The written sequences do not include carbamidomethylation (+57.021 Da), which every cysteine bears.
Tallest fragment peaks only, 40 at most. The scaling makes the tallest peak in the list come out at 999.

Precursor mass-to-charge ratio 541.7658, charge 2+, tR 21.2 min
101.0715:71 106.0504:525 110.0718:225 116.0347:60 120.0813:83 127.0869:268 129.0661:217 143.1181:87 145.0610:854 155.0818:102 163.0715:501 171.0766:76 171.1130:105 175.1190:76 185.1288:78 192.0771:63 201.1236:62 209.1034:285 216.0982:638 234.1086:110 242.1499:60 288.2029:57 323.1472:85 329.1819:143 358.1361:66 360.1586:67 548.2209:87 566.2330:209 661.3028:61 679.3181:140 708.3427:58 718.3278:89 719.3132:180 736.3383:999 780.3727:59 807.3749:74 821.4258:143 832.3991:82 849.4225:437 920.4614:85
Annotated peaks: y1 +S (106.0504), y2 +G (163.0715), y3 +A (234.1086), b2 +AH (209.1034), b3 +N (323.1472), b5 +QD (566.2330), b6 +L (679.3181), b7 +G (736.3383), b8 +L (849.4225), b9 +A (920.4614), y2-H2O (145.0610), y3-H2O (216.0982), y4-H2O (329.1819), b5-H2O (548.2209), b6-H2O (661.3028), b7-H2O (718.3278), b7-NH3 (719.3132), b7-NH3^2+ (360.1586), b8-NH3 (832.3991), a7 (708.3427), a8 (821.4258), int. AG (129.0661), int. LG-CO (143.1181), int. LG (171.1130), int. LA (185.1288), int. GLA (242.1499), int. NQD (358.1361), imm(Q) (101.0715), imm(H) (110.0718)
Assignment: AHNQDLGLAGS
Match confidence: 0.99
Modified residues: none
Formula: C44H71N15O17
Mass error: +1.7 ppm
Matched intensity: 87%
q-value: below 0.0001
Measured neutral mass: 1081.517 Da
Residues the ladder does not order: A1-H2, Q4-D5

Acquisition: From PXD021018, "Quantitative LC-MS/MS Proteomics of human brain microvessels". The sample under study is from Homo sapiens. Experimental condition: material: brain microvessels; extract: tryptic peptides (FASP). Enzyme: trypsin. Fragmentation was carried out by HCD, with Q Exactive HF as the instrument.